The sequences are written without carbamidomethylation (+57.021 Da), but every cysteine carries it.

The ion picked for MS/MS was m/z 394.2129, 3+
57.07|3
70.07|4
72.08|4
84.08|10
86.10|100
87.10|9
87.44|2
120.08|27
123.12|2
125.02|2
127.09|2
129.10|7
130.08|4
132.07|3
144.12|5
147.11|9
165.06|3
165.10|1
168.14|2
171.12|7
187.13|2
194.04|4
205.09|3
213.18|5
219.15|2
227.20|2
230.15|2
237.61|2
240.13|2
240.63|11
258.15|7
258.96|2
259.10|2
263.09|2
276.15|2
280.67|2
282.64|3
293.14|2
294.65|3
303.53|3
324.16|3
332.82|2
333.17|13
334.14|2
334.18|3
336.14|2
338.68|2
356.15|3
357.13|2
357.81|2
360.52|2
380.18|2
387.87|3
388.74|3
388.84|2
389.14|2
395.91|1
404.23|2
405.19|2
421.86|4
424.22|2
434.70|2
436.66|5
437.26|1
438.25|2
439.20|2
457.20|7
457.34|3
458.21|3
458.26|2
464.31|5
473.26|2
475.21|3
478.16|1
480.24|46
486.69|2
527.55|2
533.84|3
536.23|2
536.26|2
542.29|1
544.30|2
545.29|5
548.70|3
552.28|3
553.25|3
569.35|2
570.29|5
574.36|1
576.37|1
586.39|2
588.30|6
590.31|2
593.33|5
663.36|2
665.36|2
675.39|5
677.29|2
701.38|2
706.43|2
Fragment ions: 147.11: y_1; 276.15: y_2; 480.24: y_4; 240.63: y_4 2+; 338.68: y_6 2+; 701.38: b_6; 129.10: y_1-H2O; 130.08: y_1-NH3; 258.15: y_2-H2O; 205.09: int(GF); 334.14: int(GFE); 70.07: imm(P); 72.08: imm(V); 84.08: imm(K-NH3); 86.10: imm(L/I); 120.08: imm(F); 87.10: imm(L/I) 13C
Peptide: LVYEPVGFEK, more likely than not, 70%; other, less likely, 30%

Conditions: The sample comes from Morus alba. Proteolysis: trypsin. Mass spectrometer: 6550 iFunnel Q-TOF LC/MS. Fragmentation method: CID.